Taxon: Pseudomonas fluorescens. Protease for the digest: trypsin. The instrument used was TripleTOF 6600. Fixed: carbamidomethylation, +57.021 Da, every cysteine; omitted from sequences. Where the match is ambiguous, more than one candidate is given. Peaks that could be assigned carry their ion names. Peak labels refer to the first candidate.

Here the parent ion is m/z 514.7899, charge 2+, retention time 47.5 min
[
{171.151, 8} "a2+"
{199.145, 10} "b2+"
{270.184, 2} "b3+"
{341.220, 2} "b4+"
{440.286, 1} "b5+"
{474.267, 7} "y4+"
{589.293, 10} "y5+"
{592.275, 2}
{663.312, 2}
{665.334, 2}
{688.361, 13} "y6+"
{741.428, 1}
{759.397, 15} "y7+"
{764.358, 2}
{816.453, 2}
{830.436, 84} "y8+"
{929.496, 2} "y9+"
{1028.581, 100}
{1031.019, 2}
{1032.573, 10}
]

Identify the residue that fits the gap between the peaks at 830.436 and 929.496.
The residue mass of valine (V) is 99.068, which matches the gap of 99.060.

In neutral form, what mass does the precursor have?
A neutral mass of 1027.565 Da follows from (m/z − 1.00728) × 2.

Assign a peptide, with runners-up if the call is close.
1) VVAAVDGIER (prob. 98%)

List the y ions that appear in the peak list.
y4, y5, y6, y7, y8 and y9.

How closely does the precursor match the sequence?
The theoretical value, m/z 514.7904, yields a relative error of -0.9 ppm.

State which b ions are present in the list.
b2, b3, b4 and b5.